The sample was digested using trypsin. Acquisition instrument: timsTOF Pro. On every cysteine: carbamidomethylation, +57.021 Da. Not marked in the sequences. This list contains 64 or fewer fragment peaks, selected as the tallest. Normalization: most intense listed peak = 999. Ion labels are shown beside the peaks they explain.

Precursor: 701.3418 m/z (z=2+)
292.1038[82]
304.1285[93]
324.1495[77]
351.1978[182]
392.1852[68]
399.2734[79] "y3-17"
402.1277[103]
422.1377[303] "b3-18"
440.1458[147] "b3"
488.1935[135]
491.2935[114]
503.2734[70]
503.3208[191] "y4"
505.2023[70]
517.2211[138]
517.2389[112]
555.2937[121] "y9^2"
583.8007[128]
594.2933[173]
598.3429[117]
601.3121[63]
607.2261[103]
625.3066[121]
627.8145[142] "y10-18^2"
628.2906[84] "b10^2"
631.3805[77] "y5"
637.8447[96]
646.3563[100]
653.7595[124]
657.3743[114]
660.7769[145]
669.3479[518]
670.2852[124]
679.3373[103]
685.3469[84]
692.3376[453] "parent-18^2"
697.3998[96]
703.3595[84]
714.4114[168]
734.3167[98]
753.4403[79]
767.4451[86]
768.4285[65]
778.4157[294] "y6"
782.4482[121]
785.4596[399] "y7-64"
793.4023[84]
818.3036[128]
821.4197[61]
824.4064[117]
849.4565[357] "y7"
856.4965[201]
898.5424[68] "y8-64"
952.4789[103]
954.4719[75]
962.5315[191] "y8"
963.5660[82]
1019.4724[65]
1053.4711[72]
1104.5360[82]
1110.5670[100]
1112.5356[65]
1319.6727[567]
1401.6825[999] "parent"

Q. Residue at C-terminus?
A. Lysine, symbol K.

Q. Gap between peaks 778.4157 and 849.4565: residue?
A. With a residue mass of 71.0371, alanine (A) matches the gap of 71.0408.

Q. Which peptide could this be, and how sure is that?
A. EYM[Oxidation]IAM[Oxidation]QSLRK
P(correct): 99%

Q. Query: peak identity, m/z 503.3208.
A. m/z 503.3208 is due to y4, that is, the last 4 residues (SLRK), charge 1+.